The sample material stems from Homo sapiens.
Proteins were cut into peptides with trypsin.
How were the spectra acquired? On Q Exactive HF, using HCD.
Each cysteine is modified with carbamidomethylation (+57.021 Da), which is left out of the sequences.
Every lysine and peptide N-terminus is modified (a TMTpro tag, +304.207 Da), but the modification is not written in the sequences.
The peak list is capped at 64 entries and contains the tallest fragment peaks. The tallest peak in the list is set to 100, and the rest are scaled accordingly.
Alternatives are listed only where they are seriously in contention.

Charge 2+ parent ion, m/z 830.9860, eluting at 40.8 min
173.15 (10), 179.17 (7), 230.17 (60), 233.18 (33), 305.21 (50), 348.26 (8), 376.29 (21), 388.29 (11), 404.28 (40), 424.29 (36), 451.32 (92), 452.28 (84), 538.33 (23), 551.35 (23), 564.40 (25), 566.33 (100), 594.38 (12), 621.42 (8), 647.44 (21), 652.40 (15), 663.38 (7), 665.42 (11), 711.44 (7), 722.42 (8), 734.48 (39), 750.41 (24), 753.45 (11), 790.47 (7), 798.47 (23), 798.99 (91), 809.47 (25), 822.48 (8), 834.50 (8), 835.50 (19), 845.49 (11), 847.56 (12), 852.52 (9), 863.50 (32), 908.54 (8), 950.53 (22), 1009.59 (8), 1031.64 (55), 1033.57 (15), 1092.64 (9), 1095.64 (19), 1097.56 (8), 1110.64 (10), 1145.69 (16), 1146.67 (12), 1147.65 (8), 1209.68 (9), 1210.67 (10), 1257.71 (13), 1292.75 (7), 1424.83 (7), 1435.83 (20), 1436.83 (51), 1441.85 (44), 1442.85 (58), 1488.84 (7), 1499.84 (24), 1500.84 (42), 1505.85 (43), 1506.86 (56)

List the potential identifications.
FNPSISM(ox)IK
Reliability: near certain, 99%
Not ruled out: none close

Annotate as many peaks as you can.
  305.21 intact tag
  424.29 a1+
  451.32 y1+
  452.28 b1+
  538.33 a2+
  564.40 y2+
  566.33 b2+
  647.44 y3-CH4SO+
  663.38 b3+
  711.44 y3+
  722.42 a4+
  734.48 y4-CH4SO+
  750.41 b4+
  798.47 y4+
  798.99 p-CH4SO++
  835.50 a5+
  845.49 b5-H2O+
  847.56 y5-CH4SO+
  863.50 b5+
  950.53 b6+
  1031.64 y7-CH4SO+
  1033.57 b7-CH4SO+
  1095.64 y7+
  1097.56 b7+
  1145.69 y8-CH4SO+
  1209.68 y8+

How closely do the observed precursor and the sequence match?
Calculation gives m/z 830.9830, hence an error of +3.6 ppm.

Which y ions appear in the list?
y1, y2, y3, y4, y7 and y8.

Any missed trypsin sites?
Zero.